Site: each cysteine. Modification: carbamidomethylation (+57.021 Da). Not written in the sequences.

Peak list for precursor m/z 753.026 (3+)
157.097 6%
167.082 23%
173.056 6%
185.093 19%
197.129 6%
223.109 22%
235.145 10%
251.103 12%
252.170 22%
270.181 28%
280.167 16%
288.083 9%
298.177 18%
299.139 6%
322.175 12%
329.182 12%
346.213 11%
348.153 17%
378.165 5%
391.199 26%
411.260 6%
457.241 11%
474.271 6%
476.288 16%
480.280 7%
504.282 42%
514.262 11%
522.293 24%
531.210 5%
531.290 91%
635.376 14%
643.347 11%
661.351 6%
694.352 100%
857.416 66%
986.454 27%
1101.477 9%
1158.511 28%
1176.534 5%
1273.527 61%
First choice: (-17.03)-QIPSILSYVDGDEYYGQQAK - firm, 99%
Share of listed intensity explained: 84%
Bond coverage: 12 of 19
Residues the ladder does not order: Q1-P3, S4-I5, S7-V9, Q18-K20
Assigned peaks:
* 346.213 = y3
* 474.271 = y4
* 531.290 = y5
* 694.352 = y6
* 857.416 = y7
* 986.454 = y8
* 1101.477 = y9
* 1158.511 = y10
* 1273.527 = y11
* 322.175 = b3
* 522.293 = b5
* 635.376 = b6
* 329.182 = y3-NH3
* 457.241 = y4-NH3
* 514.262 = y5-NH3
* 391.199 = b4-H2O
* 504.282 = b5-H2O
* 197.129 = a2
* 157.097 = int(PS-CO)
* 167.082 = int(PS-H2O)
* 173.056 = int(DG)
* 185.093 = int(PS)
* 223.109 = int(SY-CO)
* 251.103 = int(SY)
* 280.167 = int(IPS-H2O)
* 288.083 = int(DGD)
* 298.177 = int(IPS)
* 378.165 = int(YVD)
* 411.260 = int(IPSI)

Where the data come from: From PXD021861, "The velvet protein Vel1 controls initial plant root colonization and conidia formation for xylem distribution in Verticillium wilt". organism=Verticillium dahliae JR2. Sample conditions: strain: JR2; material: mycelium; medium: potato dextrose medium; time: 72 h growth; extract: GFP-Trap affinity pull-down. Protease for the digest: trypsin. Instrument = Q Exactive HF. Where isotope peaks gave a fragment's charge, it was converted to its singly charged m/z.